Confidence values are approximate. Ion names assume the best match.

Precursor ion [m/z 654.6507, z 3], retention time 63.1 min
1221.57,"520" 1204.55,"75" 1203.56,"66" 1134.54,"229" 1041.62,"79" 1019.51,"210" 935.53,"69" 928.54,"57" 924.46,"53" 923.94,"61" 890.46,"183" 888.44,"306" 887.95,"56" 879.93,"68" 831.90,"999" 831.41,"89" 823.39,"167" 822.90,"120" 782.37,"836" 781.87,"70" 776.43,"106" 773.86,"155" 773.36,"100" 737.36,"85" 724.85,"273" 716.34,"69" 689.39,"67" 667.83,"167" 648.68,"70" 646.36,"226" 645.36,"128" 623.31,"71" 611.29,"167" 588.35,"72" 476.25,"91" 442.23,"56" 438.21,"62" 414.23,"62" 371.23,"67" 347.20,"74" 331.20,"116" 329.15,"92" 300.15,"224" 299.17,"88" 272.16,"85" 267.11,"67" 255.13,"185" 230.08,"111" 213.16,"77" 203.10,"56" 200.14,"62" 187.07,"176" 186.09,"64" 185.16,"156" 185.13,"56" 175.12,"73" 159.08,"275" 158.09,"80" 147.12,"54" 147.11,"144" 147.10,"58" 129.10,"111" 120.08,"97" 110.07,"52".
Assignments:
m/z 831.90: y15++
m/z 782.37: y14++
m/z 1221.57: y11
m/z 888.44: y16++
m/z 159.08: a2
m/z 724.85: y13++
m/z 1134.54: y10
m/z 300.15: b3
m/z 1019.51: y9
m/z 890.46: y8
m/z 187.07: b2
m/z 611.29: y11++
m/z 823.39: y15-NH3++
m/z 667.83: y12++
m/z 185.16: internal-IV-CO
m/z 773.86: y14-NH3++
m/z 147.11: y1
m/z 822.90: y15-H2O++
m/z 331.20: y3
m/z 129.10: y1-H2O
m/z 230.08: internal-N[+0.9840]N
m/z 776.43: y7
m/z 773.36: y14-H2O++
m/z 329.15: internal-VN[+0.9840]N
m/z 272.16: a3
m/z 213.16: internal-IV
m/z 1204.55: y11-NH3
m/z 588.35: y5
m/z 716.34: y13-NH3++
m/z 879.93: y16-NH3++
m/z 689.39: y6
m/z 1203.56: y11-H2O
m/z 185.13: internal-AI
m/z 203.10: internal-TT
m/z 442.23: internal-IVN[+0.9840]N
Candidate peptides:
* N[+0.9840]AIVN[+0.9840]NLSDENSTTRPSK, probability 90%
Mods: deamidation on N1 and deamidation on N5
Formula: C79H132N24O34
Calculated monoisotopic mass: 1960.9338 Da
Precursor error: -1.8 ppm
Bonds covered: 14 of 17
Protein: Shugoshin (SGO1, Q08490)
Observed mass: 1960.930 Da
Order taken from the database: N1-A2, T14-R15, P16-S17

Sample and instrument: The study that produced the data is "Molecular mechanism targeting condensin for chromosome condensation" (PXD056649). This one is from Saccharomyces cerevisiae. The peptides come from proteins digested with trypsin. Instrument: Orbitrap Fusion Lumos.